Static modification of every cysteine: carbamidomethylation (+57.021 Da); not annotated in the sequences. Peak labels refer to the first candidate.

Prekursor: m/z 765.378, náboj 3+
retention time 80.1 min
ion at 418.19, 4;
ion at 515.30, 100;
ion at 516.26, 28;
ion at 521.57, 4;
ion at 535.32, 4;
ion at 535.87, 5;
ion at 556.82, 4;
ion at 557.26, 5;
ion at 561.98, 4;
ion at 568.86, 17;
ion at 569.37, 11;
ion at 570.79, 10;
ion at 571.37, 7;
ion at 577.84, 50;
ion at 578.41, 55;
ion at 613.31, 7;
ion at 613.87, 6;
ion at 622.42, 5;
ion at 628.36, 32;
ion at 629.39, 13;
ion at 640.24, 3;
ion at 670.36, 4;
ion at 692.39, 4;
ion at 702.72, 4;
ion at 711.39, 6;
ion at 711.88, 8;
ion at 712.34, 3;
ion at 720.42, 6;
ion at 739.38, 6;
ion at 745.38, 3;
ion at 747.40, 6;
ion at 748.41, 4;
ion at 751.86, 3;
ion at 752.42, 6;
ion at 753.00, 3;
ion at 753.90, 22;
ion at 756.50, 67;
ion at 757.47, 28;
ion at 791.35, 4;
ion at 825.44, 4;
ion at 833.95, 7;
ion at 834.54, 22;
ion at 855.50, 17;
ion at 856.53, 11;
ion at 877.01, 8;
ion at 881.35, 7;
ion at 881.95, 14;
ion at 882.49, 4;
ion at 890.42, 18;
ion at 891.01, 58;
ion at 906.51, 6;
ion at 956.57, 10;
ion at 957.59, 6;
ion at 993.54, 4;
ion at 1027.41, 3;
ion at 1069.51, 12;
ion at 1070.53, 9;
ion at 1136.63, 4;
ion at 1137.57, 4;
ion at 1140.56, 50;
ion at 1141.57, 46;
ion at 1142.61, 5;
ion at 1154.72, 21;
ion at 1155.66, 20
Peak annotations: y4 418.19; y5 515.30; y5 M+1 516.26; b9^2 535.32; y11-H2O^2 568.86; b10^2 570.79; y11^2 577.84; y12^2 613.31; y6 628.36; y6 M+1 629.39; b13^2 720.42; y7-NH3 739.38; y14^2 752.42; y7 756.50; y7 M+1 757.47; b7 791.35; b15^2 833.95; y8 855.50; y8 M+1 856.53; b16^2 890.42; b8 906.51; y9 956.57; y9 M+1 957.59; b9 1069.51; b9 M+1 1070.53; y11-H2O 1136.63; b10 1140.56; b10 M+1 1141.57; y11 1154.72
Putative peptide: FTEKDGIDYAPTTVQLPGGER
Match confidence: 0.99
Runners-up: n/a
Share of listed intensity explained: 64% | Backbone bonds with an ion: 10 of 20 | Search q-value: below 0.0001 | Protein: Uncharacterized protein (AB1Y20_017967, A0AB34JM48) | Residues: 158-178 | Residues the ladder does not order: F1-I7, P11-T12, G18-R21

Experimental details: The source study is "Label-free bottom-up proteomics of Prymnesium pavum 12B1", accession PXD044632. The sample comes from Prymnesium parvum. The sample: strain: 12B1; material: lyophilized cell pellet; extract: tryptic peptides (urea/SDS lysate). Digested with trypsin. Fragmentation by CID; spectra measured on Orbitrap Fusion. MS2 resolution: low (0.5 m/z tolerance).